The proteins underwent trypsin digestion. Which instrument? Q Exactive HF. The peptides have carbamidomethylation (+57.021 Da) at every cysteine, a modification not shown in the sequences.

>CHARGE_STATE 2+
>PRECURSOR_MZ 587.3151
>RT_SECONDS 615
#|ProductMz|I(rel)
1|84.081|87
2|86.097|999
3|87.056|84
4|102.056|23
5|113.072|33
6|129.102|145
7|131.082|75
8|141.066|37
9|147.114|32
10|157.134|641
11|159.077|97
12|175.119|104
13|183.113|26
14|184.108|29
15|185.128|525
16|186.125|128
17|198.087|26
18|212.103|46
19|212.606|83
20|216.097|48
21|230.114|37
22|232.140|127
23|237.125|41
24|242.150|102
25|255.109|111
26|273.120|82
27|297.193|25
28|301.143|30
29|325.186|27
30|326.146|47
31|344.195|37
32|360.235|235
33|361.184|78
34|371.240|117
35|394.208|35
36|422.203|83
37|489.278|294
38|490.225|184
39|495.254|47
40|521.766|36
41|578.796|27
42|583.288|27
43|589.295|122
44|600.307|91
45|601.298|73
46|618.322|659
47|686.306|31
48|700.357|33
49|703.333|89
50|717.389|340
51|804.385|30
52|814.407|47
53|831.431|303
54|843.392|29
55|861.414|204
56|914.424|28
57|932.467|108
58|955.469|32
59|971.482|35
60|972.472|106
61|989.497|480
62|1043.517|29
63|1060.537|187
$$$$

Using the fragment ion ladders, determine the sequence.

The neutral mass of the precursor (m/z 587.3151, 2+) is 1172.616 Da.

Series: y; read from: C-terminus; start: water plus a proton (19.018):
y1 147.114: +128.096 = K
y3 360.235: +213.121 = maybe G + R, or N + V; order not shown
y4 489.278: +129.043 = E
y5 618.322: +129.044 = E
y6 717.389: +99.067 = V
y7 831.431: +114.042 = N
y9 989.497: +158.066 = maybe A + S, or G + T; order not shown
y10 1060.537: +71.040 = A
MH+ - last y ion: 113.09 = L/I

b ladder (N-terminus first), start = proton (1.007):
b2 185.128: +184.121 = maybe A + L/I; order not shown
b3 242.150: +57.022 = G

From b 242.150, y 831.431 and the neutral mass: 101.05 = T

From these steps alone: LAGTNVEE<213.121>K. I and L are not distinguished.

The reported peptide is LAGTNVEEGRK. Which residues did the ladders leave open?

213.121: GR, 213.123 by calculation
Whole peptide: calculated 1172.615 Da, measured 1172.616.

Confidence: 99%
Annotated peaks:
* 147.114 = y1
* 360.235 = y3
* 489.278 = y4
* 618.322 = y5
* 717.389 = y6
* 831.431 = y7
* 989.497 = y9
* 495.254 = y9²⁺
* 1060.537 = y10
* 185.128 = b2
* 242.150 = b3
* 129.102 = y1-H2O
* 600.307 = y5-H2O
* 601.298 = y5-NH3
* 700.357 = y6-NH3
* 971.482 = y9-H2O
* 972.472 = y9-NH3
* 1043.517 = y10-NH3
* 521.766 = y10-H2O²⁺
* 325.186 = b4-H2O
* 157.134 = a2
* 578.796 = precursor-NH3²⁺
* 131.082 = internal GT-CO
* 141.066 = internal GT-H2O
* 159.077 = internal GT
* 198.087 = internal TN-H2O
* 212.103 = internal AGT-H2O
* 216.097 = internal TN
* 230.114 = internal AGT
* 255.109 = internal GTN-H2O
* 273.120 = internal GTN
* 84.081 = Imm-K-NH3
* 86.097 = Imm-L/I
* 87.056 = Imm-N
* 102.056 = Imm-E